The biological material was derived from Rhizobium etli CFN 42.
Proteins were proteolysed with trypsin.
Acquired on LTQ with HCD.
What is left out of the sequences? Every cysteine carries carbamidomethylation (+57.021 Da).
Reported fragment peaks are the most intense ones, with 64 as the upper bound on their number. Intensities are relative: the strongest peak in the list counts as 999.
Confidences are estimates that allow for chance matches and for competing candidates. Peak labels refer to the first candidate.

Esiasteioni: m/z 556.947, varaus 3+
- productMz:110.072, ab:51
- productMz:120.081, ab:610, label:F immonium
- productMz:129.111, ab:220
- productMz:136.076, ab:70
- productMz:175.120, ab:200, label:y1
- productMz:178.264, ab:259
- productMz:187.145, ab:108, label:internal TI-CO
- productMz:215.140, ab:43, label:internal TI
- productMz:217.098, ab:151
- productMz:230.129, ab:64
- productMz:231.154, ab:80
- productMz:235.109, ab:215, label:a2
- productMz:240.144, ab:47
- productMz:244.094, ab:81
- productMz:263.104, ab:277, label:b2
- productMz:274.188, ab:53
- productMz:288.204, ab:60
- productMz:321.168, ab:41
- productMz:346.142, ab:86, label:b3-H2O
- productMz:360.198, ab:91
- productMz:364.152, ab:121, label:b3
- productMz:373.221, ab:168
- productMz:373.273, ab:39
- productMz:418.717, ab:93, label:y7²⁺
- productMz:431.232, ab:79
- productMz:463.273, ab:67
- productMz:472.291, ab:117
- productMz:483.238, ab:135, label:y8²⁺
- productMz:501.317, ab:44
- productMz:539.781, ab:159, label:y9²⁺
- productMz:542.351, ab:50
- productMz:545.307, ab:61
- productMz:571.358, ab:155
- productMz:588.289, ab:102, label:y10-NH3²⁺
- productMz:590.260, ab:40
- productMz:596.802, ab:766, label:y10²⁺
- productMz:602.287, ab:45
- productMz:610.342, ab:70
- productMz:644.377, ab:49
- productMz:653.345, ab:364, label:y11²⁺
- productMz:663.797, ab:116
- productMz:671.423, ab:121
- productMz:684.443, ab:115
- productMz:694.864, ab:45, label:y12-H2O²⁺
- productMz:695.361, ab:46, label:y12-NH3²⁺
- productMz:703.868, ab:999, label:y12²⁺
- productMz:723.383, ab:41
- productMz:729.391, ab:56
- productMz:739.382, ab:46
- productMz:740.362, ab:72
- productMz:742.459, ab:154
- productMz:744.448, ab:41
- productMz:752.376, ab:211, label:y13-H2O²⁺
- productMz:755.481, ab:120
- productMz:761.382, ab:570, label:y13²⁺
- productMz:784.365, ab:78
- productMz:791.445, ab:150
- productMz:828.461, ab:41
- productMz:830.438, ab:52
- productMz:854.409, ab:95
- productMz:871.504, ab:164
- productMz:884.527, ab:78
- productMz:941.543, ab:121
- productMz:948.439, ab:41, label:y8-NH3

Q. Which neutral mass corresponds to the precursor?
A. That works out to 1667.819 Da: (m/z − 1.00728) × 3.

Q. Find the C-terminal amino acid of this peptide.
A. That is arginine (R).

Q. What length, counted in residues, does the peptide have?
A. The peptide has 14 residues.

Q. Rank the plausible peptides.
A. FDTINLESTETSRR
Assignment confidence: firm, 99%